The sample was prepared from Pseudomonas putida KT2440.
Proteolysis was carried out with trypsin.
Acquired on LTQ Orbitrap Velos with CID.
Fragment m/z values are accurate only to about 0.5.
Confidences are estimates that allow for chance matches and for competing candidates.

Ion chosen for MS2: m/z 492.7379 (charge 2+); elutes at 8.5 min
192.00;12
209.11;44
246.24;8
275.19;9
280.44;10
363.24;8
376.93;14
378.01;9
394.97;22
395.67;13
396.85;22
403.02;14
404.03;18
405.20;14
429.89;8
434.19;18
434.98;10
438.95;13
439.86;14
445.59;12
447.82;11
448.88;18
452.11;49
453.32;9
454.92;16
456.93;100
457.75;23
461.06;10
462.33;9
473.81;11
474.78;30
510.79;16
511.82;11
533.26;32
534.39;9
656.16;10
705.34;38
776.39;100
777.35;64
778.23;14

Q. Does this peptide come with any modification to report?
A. None.

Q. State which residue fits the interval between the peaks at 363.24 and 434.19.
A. A difference of 70.95 is observed; it matches alanine (A), residue mass 71.04.

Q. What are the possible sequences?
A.
1. AHAGDVASEK [0.99]

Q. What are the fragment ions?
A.
209.11: b2
363.24: y3
434.19: y4
452.11: b5
533.26: y5
534.39: y5 M+1
705.34: y7
776.39: y8
777.35: y8 M+1

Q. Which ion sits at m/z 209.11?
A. Peak m/z 209.11 -> b2: the first 2 residues (AH), charge 1+.

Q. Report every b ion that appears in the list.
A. b2 and b5.

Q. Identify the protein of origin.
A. NADH dehydrogenase (ndh, Q88Q70), residues 158 to 167.